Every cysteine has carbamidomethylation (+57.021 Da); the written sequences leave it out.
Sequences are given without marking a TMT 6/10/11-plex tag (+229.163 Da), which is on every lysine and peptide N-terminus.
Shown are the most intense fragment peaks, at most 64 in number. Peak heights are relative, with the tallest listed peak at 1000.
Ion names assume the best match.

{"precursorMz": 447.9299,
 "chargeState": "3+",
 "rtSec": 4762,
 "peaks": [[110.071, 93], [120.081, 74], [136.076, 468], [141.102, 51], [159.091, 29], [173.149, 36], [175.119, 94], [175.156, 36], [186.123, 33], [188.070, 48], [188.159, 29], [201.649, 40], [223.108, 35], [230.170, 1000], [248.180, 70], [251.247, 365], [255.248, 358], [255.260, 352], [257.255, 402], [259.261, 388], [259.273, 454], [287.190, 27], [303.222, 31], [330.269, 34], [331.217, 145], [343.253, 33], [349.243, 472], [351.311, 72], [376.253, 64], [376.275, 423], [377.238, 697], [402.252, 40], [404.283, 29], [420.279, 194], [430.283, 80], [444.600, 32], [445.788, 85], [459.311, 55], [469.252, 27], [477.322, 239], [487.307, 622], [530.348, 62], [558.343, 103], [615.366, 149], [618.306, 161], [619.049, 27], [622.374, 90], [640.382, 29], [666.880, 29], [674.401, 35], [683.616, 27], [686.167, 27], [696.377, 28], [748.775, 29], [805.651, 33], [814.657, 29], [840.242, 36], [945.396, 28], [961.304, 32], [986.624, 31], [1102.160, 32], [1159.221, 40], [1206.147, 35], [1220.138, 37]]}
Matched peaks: {"136.076": "imm. Y", "230.170": "tag ion", "303.222": "a1", "331.217": "b1", "376.275": "y1", "430.283": "b2", "459.311": "a3", "477.322": "y2", "487.307": "b3", "530.348": "a4", "558.343": "b4", "615.366": "b5", "622.374": "y3-H2O", "640.382": "y3"}
Putative peptide: TVGAGSYTK (confident)
Mods: only the fixed ones | Calculated monoisotopic mass: 1340.7706 Da | Precursor mass error: -2.0 ppm | Backbone bonds with an ion: 8 of 8 | Source protein: Uncharacterized protein (MGAL_10B007170, A0A8B6D801) | Residues: 53-61 | Neutral mass: 1340.768 Da | Order not shown by the fragments: none

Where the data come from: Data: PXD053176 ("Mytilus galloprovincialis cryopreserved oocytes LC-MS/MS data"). The sample material stems from Mytilus galloprovincialis. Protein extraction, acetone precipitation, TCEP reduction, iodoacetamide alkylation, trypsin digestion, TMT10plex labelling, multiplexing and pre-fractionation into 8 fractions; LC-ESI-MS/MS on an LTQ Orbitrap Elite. The sample: material: oocytes; multiplexed conditions: seawater control, DMSO 1.5 M, ethylene glycol 1.5 M, each cryoprotectant with flash freezing or monitored slow freezing; fraction: 5. Enzymatic digestion was performed using trypsin. The mass spectrometer was LTQ Orbitrap Elite.